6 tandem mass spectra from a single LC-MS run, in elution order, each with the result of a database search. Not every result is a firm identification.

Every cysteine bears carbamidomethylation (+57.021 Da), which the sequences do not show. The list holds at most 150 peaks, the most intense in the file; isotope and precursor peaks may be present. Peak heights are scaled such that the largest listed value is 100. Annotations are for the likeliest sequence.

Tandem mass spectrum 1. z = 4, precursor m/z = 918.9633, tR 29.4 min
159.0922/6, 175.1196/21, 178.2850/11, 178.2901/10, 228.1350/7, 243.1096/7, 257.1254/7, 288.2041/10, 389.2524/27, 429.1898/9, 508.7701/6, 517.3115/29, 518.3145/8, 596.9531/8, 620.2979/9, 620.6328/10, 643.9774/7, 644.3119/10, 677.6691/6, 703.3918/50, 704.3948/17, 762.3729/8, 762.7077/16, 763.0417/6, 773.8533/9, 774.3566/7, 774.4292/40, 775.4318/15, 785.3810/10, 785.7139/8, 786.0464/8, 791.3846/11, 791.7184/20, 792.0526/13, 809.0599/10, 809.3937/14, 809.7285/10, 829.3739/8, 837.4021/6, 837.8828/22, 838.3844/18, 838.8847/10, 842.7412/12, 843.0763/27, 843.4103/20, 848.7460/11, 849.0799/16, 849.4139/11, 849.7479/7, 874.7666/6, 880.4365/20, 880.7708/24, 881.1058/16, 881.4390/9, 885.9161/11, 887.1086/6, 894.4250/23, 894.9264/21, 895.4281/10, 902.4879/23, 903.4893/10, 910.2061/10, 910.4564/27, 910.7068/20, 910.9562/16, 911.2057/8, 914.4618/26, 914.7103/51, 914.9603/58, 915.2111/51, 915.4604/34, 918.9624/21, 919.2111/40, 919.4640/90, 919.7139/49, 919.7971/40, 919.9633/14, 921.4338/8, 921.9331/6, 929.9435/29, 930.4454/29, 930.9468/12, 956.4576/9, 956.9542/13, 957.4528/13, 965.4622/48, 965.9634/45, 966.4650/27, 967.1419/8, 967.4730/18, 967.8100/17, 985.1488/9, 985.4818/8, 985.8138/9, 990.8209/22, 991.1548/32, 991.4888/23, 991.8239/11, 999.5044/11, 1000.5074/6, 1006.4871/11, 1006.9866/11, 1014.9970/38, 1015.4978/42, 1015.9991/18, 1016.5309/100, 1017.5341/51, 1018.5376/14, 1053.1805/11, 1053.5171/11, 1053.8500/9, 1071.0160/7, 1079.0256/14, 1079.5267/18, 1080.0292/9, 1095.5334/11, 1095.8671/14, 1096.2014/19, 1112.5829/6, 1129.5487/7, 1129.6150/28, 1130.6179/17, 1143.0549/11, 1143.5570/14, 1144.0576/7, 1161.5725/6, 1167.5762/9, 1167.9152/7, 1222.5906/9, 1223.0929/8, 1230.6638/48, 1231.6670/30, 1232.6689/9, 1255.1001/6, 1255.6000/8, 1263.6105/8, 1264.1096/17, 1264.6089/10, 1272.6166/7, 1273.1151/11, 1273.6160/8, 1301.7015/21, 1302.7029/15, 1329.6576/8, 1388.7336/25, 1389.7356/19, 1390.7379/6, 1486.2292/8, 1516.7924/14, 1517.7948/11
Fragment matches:
- y1, 175.1196
- y2, 288.2041
- y3, 389.2524
- y4, 517.3115
- y5, 703.3918
- y6, 774.4292
- y7, 902.4879
- y8, 1016.5309
- y8++, 508.7701
- y9, 1129.6150
- y10, 1230.6638
- y11, 1301.7015
- y12, 1388.7336
- y13, 1516.7924
- b3, 429.1898
- b6+++, 257.1254
- b14++, 773.8533
- b15++, 837.8828
- b16++, 894.4250
- b17++, 929.9435
- b17+++, 620.2979
- b18++, 965.4622
- b18+++, 643.9774
- b19++, 1014.9970
- b20++, 1079.0256
- b21++, 1143.0549
- b21+++, 762.3729
- b22+++, 791.3846
- b24++, 1272.6166
- b24+++, 848.7460
- b27+++, 967.1419
- b28+++, 990.8209
- b30+++, 1095.5334
- y8-NH3, 999.5044
- y9-NH3, 1112.5829
- b15-NH3++, 829.3739
- b16-NH3++, 885.9161
- b17-NH3++, 921.4338
- b18-H2O++, 956.4576
- b18-NH3++, 956.9542
- b19-NH3++, 1006.4871
- b24-H2O++, 1263.6105
- b24-NH3++, 1264.1096
- parent-H2O++++, 914.4618
- parent-NH3++++, 914.7103
- parent++++, 918.9624
- VQ internal, 228.1350
- NQ internal, 243.1096
- W immonium, 159.0922
- y4 13C, 518.3145
- b17+++ 13C, 620.6328
- b18+++ 13C, 644.3119
- y5 13C, 704.3948
- b21+++ 13C, 762.7077
- b21+++ 13C2, 763.0417
- b14++ 13C, 774.3566
- y6 13C, 775.4318
- b22+++ 13C, 791.7184
- b22+++ 13C2, 792.0526
- b15++ 13C, 838.3844
- b15++ 13C2, 838.8847
- b24+++ 13C, 849.0799
- b24+++ 13C2, 849.4139
- b24+++ 13C3, 849.7479
- b16++ 13C, 894.9264
- b16++ 13C2, 895.4281
- y7 13C, 903.4893
- parent-NH3++++ 13C, 914.9603
- parent-NH3++++ 13C2, 915.2111
- parent-NH3++++ 13C3, 915.4604
- parent++++ 13C, 919.2111
- parent++++ 13C2, 919.4640
- parent++++ 13C3, 919.7139
- b17-NH3++ 13C, 921.9331
- b17++ 13C, 930.4454
- b17++ 13C2, 930.9468
- b18-NH3++ 13C, 957.4528
- b18++ 13C, 965.9634
- b18++ 13C2, 966.4650
- b27+++ 13C, 967.4730
- b27+++ 13C2, 967.8100
- b28+++ 13C, 991.1548
- b28+++ 13C2, 991.4888
- b28+++ 13C3, 991.8239
- y8-NH3 13C, 1000.5074
- b19-NH3++ 13C, 1006.9866
- b19++ 13C, 1015.4978
- b19++ 13C2, 1015.9991
- y8 13C, 1017.5341
- y8 13C2, 1018.5376
- b20++ 13C, 1079.5267
- b20++ 13C2, 1080.0292
- b30+++ 13C, 1095.8671
- b30+++ 13C2, 1096.2014
- y9 13C, 1130.6179
- b21++ 13C, 1143.5570
- b21++ 13C2, 1144.0576
- y10 13C, 1231.6670
- y10 13C2, 1232.6689
- b24-NH3++ 13C, 1264.6089
- b24++ 13C, 1273.1151
- b24++ 13C2, 1273.6160
- y11 13C, 1302.7029
- y12 13C, 1389.7356
- y12 13C2, 1390.7379
- y13 13C, 1517.7948
Sequences that fit:
  QYHPDKFASGSQAEQLAAVQQSATINQAWQTLR, very strong

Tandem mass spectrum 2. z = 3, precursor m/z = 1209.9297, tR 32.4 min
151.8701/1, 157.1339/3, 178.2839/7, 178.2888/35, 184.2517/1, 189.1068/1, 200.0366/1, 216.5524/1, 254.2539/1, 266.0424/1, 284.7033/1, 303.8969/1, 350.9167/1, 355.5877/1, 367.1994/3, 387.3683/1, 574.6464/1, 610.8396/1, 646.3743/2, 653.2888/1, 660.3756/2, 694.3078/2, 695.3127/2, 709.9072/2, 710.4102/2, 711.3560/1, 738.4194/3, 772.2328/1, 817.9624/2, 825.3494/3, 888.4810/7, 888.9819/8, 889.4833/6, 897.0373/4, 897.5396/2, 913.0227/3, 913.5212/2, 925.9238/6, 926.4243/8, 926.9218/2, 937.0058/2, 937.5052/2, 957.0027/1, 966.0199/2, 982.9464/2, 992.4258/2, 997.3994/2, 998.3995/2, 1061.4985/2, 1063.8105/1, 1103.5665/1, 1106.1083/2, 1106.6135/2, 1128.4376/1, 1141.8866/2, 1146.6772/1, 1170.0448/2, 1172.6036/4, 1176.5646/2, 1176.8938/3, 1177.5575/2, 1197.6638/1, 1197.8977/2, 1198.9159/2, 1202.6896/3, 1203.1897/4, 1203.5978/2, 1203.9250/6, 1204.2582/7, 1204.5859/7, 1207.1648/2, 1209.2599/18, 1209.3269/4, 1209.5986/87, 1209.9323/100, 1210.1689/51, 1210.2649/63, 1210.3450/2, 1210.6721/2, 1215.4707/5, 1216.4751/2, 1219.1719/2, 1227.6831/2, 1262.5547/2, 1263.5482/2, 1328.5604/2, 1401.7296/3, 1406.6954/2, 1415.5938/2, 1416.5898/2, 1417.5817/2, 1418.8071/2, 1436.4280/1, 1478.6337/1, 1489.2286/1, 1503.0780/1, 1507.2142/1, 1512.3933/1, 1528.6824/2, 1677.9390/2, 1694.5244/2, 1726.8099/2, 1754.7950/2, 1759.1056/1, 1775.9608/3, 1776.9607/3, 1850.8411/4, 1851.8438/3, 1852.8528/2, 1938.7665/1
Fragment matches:
- y3, 367.1994
- y6, 694.3078
- y7, 825.3494
- y9, 997.3994
- b11++, 610.8396
- b12++, 660.3756
- b13, 1418.8071
- b13++, 709.9072
- b14++, 738.4194
- b16, 1775.9608
- b16++, 888.4810
- b17++, 937.0058
- b21++, 1106.1083
- b18-NH3++, 957.0027
- parent-H2O+++, 1203.9250
- parent+++, 1209.9323
- b13++ 13C, 710.4102
- b16++ 13C, 888.9819
- b16++ 13C2, 889.4833
- b17++ 13C, 937.5052
- b21++ 13C, 1106.6135
- parent-H2O+++ 13C, 1204.2582
- parent-H2O+++ 13C2, 1204.5859
- parent+++ 13C, 1210.2649
- b16 13C, 1776.9607
Sequences that fit:
  IIAVGHQHHLNVVGWNPGPALSVSM[+15.9949]GDMPDDGYK, moderate
  IIAVGHQHHLNVVGWNP[+15.9949]GPALSVSMGDMPDDGYK, very weak
  IIAVGHQHHLNVVGWNPGP[+15.9949]ALSVSMGDMPDDGYK, very weak

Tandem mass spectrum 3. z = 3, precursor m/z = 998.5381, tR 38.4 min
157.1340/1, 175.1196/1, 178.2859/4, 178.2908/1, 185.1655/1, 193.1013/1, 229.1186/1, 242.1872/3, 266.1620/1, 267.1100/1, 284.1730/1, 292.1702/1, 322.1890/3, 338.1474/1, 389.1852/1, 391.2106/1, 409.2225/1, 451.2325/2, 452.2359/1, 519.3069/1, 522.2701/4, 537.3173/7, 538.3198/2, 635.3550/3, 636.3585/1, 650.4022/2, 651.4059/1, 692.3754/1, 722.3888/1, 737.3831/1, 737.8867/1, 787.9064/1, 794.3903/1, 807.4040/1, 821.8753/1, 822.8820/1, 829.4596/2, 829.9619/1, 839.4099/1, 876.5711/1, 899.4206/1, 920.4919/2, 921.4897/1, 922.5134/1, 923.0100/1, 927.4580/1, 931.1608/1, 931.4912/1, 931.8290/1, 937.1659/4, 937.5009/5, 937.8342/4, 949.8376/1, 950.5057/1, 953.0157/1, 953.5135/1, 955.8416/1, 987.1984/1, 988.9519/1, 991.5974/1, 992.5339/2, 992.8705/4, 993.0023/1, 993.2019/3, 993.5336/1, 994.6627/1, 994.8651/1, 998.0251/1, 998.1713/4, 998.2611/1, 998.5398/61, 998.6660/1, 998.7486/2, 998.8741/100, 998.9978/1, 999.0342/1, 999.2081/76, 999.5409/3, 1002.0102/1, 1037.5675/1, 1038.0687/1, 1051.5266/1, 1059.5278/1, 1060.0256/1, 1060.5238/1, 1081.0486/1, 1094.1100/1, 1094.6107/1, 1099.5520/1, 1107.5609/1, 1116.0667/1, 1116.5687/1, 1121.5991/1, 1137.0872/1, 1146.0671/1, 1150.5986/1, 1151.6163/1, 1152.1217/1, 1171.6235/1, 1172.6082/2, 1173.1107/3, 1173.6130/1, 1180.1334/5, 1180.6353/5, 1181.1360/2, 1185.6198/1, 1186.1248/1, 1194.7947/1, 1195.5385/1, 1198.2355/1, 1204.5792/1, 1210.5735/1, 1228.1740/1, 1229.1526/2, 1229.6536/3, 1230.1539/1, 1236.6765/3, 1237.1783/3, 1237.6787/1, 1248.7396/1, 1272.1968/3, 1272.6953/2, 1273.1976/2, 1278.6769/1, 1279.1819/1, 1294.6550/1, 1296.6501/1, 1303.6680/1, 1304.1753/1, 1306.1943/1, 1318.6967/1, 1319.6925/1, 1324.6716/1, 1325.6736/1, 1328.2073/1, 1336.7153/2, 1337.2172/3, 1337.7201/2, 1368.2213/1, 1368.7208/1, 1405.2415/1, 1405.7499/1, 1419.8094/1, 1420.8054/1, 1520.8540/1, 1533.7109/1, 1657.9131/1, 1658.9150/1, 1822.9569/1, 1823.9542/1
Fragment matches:
- y2, 284.1730
- y5, 537.3173
- y6, 650.4022
- y8, 876.5711
- y9, 991.5974
- y12, 1248.7396
- y14, 1419.8094
- y15, 1520.8540
- y16, 1657.9131
- y16++, 829.4596
- y18++, 922.5134
- y20++, 1037.5675
- y21++, 1094.1100
- y22++, 1151.6163
- y23++, 1180.1334
- y24++, 1236.6765
- y25++, 1272.1968
- y27++, 1405.2415
- y27+++, 937.1659
- b3, 322.1890
- b4, 451.2325
- b5, 522.2701
- b6, 635.3550
- b7, 692.3754
- b8, 807.4040
- b9, 920.4919
- b10, 1051.5266
- b11, 1150.5986
- b14++, 737.3831
- b15++, 787.9064
- b20++, 1002.0102
- b21++, 1059.5278
- b22++, 1116.0667
- b23++, 1172.6082
- b24++, 1229.1526
- b26++, 1306.1943
- y2-H2O, 266.1620
- y23-NH3++, 1171.6235
- y26-NH3++, 1328.2073
- b13-H2O, 1318.6967
- b20-H2O++, 993.0023
- b22-NH3++, 1107.5609
- a2, 157.1340
- parent-H2O+++, 992.5339
- parent+++, 998.5398
- DI internal, 229.1186
- HE internal, 267.1100
- HEA internal, 338.1474
- PGVH internal, 391.2106
- b4 13C, 452.2359
- y5 13C, 538.3198
- b6 13C, 636.3585
- y6 13C, 651.4059
- b14++ 13C, 737.8867
- y16++ 13C, 829.9619
- b9 13C, 921.4897
- y18++ 13C, 923.0100
- y27+++ 13C, 937.5009
- y27+++ 13C2, 937.8342
- parent-H2O+++ 13C, 992.8705
- parent-H2O+++ 13C2, 993.2019
- parent-H2O+++ 13C3, 993.5336
- parent+++ 13C, 998.8741
- parent+++ 13C2, 999.2081
- parent+++ 13C3, 999.5409
- y20++ 13C, 1038.0687
- b21++ 13C, 1060.0256
- b21++ 13C2, 1060.5238
- y21++ 13C, 1094.6107
- b22++ 13C, 1116.5687
- y22++ 13C, 1152.1217
- b23++ 13C, 1173.1107
- b23++ 13C2, 1173.6130
- y23++ 13C, 1180.6353
- y23++ 13C2, 1181.1360
- b24++ 13C, 1229.6536
- b24++ 13C2, 1230.1539
- y24++ 13C, 1237.1783
- y24++ 13C2, 1237.6787
- y25++ 13C, 1272.6953
- y25++ 13C2, 1273.1976
- b13-H2O 13C, 1319.6925
- y27++ 13C, 1405.7499
- y14 13C, 1420.8054
- y16 13C, 1658.9150
Sequences that fit:
  ALHEAIGDIMVSVHTGNGSIDLIIPGVHK, very strong

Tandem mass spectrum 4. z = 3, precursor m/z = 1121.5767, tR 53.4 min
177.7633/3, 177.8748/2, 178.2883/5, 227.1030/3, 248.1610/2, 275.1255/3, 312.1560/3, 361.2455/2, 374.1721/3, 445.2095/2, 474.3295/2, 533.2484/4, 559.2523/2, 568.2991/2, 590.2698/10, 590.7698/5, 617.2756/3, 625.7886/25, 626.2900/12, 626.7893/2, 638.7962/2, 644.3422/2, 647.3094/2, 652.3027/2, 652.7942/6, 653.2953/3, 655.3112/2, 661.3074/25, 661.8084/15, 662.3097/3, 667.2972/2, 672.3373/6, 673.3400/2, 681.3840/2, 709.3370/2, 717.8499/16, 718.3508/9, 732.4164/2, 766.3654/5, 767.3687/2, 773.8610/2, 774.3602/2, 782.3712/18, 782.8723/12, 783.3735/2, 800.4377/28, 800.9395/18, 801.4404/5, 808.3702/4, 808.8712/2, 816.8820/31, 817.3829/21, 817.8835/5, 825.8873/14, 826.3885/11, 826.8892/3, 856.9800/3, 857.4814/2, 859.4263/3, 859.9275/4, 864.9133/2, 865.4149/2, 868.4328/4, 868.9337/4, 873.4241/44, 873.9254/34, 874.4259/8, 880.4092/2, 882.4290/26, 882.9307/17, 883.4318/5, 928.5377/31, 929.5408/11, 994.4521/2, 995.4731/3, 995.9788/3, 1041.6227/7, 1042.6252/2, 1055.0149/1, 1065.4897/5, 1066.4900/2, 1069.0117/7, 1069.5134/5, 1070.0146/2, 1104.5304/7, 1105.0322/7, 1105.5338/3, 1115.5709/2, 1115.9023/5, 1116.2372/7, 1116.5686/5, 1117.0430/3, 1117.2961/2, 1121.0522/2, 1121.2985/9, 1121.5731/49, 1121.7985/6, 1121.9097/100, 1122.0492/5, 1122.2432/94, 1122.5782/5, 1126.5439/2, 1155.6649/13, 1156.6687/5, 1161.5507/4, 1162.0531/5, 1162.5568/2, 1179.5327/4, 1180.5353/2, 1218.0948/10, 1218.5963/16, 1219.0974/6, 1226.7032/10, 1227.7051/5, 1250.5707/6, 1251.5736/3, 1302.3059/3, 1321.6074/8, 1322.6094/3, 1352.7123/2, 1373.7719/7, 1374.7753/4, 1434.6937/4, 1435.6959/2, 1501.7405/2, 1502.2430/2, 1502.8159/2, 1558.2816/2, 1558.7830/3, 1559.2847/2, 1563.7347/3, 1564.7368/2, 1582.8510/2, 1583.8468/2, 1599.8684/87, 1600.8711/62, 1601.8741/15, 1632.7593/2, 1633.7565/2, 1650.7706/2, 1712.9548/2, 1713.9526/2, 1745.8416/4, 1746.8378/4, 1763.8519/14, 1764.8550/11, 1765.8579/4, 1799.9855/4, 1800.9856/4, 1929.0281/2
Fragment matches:
- y2, 248.1610
- y3, 361.2455
- y4, 474.3295
- y6, 732.4164
- y8, 928.5377
- y9, 1041.6227
- y10, 1155.6649
- y11, 1226.7032
- y12, 1373.7719
- y13, 1502.8159
- y14, 1599.8684
- y14++, 800.4377
- y15, 1712.9548
- y15++, 856.9800
- y16, 1799.9855
- y17, 1929.0281
- b2, 275.1255
- b5, 667.2972
- b6, 766.3654
- b7, 880.4092
- b8, 994.4521
- b9, 1065.4897
- b9++, 533.2484
- b10, 1179.5327
- b10++, 590.2698
- b11, 1250.5707
- b11++, 625.7886
- b12, 1321.6074
- b12++, 661.3074
- b13, 1434.6937
- b13++, 717.8499
- b14, 1563.7347
- b14++, 782.3712
- b15, 1650.7706
- b15++, 825.8873
- b16, 1763.8519
- b16++, 882.4290
- b18++, 995.4731
- b19++, 1069.0117
- b20++, 1104.5304
- b21++, 1161.5507
- b22++, 1218.0948
- b27++, 1501.7405
- b28++, 1558.2816
- y14-NH3, 1582.8510
- b11-NH3++, 617.2756
- b12-H2O++, 652.3027
- b12-NH3++, 652.7942
- b13-NH3++, 709.3370
- b14-NH3++, 773.8610
- b15-H2O, 1632.7593
- b15-H2O++, 816.8820
- b16-H2O, 1745.8416
- b16-H2O++, 873.4241
- parent-H2O+++, 1115.5709
- parent-NH3+++, 1115.9023
- parent+++, 1121.5731
- PE internal, 227.1030
- PEF internal, 374.1721
- PEFA internal, 445.2095
- PEFAN internal, 559.2523
- PVEEL internal, 568.2991
- PEFANL internal, 672.3373
- PVEELI internal, 681.3840
- b10++ 13C, 590.7698
- b11++ 13C, 626.2900
- b11++ 13C2, 626.7893
- b12-NH3++ 13C, 653.2953
- b12++ 13C, 661.8084
- b12++ 13C2, 662.3097
- PEFANL internal 13C, 673.3400
- b13++ 13C, 718.3508
- b6 13C, 767.3687
- b14-NH3++ 13C, 774.3602
- b14++ 13C, 782.8723
- b14++ 13C2, 783.3735
- y14++ 13C, 800.9395
- y14++ 13C2, 801.4404
- b15-H2O++ 13C, 817.3829
- b15-H2O++ 13C2, 817.8835
- b15++ 13C, 826.3885
- b15++ 13C2, 826.8892
- y15++ 13C, 857.4814
- b16-H2O++ 13C, 873.9254
- b16-H2O++ 13C2, 874.4259
- b16++ 13C, 882.9307
- b16++ 13C2, 883.4318
- y8 13C, 929.5408
- b18++ 13C, 995.9788
- y9 13C, 1042.6252
- b9 13C, 1066.4900
- b19++ 13C, 1069.5134
- b19++ 13C2, 1070.0146
- b20++ 13C, 1105.0322
- b20++ 13C2, 1105.5338
- parent-NH3+++ 13C, 1116.2372
- parent-NH3+++ 13C2, 1116.5686
- parent+++ 13C, 1121.9097
- parent+++ 13C2, 1122.2432
- parent+++ 13C3, 1122.5782
- y10 13C, 1156.6687
- b21++ 13C, 1162.0531
- b21++ 13C2, 1162.5568
- b10 13C, 1180.5353
- b22++ 13C, 1218.5963
- b22++ 13C2, 1219.0974
- y11 13C, 1227.7051
- b11 13C, 1251.5736
- b12 13C, 1322.6094
- y12 13C, 1374.7753
- b13 13C, 1435.6959
- b27++ 13C, 1502.2430
- b28++ 13C, 1558.7830
- b28++ 13C2, 1559.2847
- b14 13C, 1564.7368
- y14-NH3 13C, 1583.8468
- y14 13C, 1600.8711
- y14 13C2, 1601.8741
- b15-H2O 13C, 1633.7565
- y15 13C, 1713.9526
- b16-H2O 13C, 1746.8378
- b16 13C, 1764.8550
- b16 13C2, 1765.8579
- y16 13C, 1800.9856
Sequences that fit:
  HHQTYVNNANAALESLPEFANLPVEELITK, very strong

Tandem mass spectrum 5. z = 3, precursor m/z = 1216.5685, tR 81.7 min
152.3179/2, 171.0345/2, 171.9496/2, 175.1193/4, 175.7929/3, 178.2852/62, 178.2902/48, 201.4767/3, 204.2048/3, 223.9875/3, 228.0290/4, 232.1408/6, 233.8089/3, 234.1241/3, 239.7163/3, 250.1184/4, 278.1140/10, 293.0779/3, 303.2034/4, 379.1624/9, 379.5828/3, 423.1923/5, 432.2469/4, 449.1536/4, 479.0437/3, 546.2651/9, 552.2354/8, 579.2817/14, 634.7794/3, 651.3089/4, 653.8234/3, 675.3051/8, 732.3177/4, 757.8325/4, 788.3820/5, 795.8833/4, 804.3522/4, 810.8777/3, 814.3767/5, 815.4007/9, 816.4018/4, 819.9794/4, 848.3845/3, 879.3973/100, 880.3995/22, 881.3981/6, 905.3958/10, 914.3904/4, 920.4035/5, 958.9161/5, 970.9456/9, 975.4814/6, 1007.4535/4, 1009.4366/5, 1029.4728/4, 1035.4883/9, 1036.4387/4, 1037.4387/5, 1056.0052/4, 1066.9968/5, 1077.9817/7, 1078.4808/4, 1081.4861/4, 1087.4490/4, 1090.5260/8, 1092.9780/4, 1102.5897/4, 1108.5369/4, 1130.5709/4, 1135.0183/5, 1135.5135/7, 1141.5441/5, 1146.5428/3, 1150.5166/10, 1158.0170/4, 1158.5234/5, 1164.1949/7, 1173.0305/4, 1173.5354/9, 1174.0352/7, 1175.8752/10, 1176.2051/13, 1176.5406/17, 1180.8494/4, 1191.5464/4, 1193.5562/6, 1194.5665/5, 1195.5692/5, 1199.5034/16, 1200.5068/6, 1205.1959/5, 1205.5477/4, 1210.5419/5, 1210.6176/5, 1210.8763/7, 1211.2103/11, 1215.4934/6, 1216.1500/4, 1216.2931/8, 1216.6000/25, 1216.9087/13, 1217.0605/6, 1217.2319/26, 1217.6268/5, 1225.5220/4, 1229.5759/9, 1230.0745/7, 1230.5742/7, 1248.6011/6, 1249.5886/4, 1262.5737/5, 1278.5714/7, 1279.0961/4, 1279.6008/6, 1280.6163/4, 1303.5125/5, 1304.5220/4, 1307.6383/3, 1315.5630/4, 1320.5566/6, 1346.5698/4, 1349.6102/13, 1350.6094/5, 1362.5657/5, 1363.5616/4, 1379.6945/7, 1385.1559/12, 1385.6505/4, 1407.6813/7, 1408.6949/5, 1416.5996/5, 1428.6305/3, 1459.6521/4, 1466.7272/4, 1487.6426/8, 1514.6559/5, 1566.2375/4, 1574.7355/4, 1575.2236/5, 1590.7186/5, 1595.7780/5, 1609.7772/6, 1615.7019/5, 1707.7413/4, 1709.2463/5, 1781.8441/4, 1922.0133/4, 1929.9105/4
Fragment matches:
- y3, 423.1923
- y4, 552.2354
- y5, 651.3089
- y7, 879.3973
- y9, 1035.4883
- y10, 1150.5166
- y11, 1278.5714
- y12, 1349.6102
- y12++, 675.3051
- y14++, 795.8833
- y20++, 1135.0183
- y21++, 1191.5464
- b10, 1108.5369
- b13, 1379.6945
- b14, 1466.7272
- b15, 1595.7780
- b17, 1781.8441
- y7-CH4SO, 815.4007
- b10-H2O, 1090.5260
- b12-H2O, 1248.6011
- FSGS internal, 379.1624
- y7-CH4SO 13C, 816.4018
- y7 13C, 880.3995
- y7 13C2, 881.3981
- y20++ 13C, 1135.5135
- y12 13C, 1350.6094
Sequences that fit:
  ITECLFSGSLSALSEADFEQLAQDGVPMVEM[+15.9949]EK, strong
Probable second peptide in the scan: AALNADCDGQAGLQELAGNATM[+15.9949]LFYMTEEGQEGR, 3+, precursor 1216.55. Ions: y1 175.1193, y2 232.1408, y5 546.2651, y7 804.3522, y8 905.3958, y9 1036.4387, b11 1087.4490, y10 1199.5034, y11 1346.5698, y12 1459.6521, b15 1514.6559, y14 1707.7413

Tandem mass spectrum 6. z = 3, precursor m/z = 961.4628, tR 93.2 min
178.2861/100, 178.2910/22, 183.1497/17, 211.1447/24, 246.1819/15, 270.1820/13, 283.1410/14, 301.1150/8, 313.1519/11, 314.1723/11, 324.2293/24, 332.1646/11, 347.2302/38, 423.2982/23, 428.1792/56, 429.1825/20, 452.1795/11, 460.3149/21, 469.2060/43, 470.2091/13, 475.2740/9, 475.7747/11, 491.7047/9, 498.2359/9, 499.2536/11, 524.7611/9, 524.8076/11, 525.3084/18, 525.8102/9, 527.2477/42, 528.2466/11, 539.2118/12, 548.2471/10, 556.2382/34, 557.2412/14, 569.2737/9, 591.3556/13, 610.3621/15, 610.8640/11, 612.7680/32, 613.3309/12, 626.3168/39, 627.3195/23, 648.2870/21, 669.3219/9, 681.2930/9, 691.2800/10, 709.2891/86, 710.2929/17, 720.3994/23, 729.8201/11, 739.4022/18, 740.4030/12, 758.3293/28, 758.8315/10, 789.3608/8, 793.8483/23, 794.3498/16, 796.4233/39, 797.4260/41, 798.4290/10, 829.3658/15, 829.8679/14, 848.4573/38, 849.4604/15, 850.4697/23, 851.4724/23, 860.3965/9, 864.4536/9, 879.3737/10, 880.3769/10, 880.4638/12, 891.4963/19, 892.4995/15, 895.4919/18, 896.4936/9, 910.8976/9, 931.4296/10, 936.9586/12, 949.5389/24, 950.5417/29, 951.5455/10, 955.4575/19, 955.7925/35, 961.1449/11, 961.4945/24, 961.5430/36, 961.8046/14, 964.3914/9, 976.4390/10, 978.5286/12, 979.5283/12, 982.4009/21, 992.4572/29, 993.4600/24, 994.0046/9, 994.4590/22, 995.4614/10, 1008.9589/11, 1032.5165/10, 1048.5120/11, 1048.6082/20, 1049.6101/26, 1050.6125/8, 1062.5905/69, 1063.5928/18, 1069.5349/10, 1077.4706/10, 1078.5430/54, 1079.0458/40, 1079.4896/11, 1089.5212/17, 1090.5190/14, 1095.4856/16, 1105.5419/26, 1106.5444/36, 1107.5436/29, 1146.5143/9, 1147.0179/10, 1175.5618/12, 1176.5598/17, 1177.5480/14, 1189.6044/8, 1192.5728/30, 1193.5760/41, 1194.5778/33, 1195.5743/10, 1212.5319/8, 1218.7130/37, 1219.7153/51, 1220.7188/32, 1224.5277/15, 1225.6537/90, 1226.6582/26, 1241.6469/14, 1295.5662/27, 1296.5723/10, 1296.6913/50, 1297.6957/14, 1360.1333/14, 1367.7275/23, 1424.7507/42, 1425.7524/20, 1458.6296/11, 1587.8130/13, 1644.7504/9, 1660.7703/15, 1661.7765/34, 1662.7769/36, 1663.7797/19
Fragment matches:
- y2, 246.1819
- y3, 347.2302
- y4, 460.3149
- y5, 591.3556
- y6, 720.3994
- y7, 848.4573
- y9, 1062.5905
- y10, 1225.6537
- y10++, 613.3309
- y11, 1296.6913
- y12, 1367.7275
- y13, 1424.7507
- y14, 1587.8130
- b6, 709.2891
- b8, 982.4009
- b9, 1095.4856
- b10, 1224.5277
- b11, 1295.5662
- b12, 1458.6296
- y19-H2O++, 1078.5430
- b6-H2O, 691.2800
- b8-H2O, 964.3914
- b9-H2O, 1077.4706
- a6, 681.2930
- parent-H2O+++, 955.4575
- ALE internal, 314.1723
- b6 13C, 710.2929
- y7 13C, 849.4604
- parent-H2O+++ 13C, 955.7925
- y9 13C, 1063.5928
- y19-H2O++ 13C, 1079.0458
- y10 13C, 1226.6582
- b11 13C, 1296.5723
- y11 13C, 1297.6957
- y13 13C, 1425.7524
Sequences that fit:
  FGEM[+15.9949]EVW[+15.9949]ALEAYGAAYTLQEMLTVK, very strong

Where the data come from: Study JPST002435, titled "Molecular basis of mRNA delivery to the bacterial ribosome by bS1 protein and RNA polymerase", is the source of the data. The sample material stems from Escherichia coli. Sample details: fraction: peptide SEC fraction 6. Proteolysis was carried out with trypsin. Peptides were fragmented with HCD and the spectra were recorded on Orbitrap Fusion Lumos.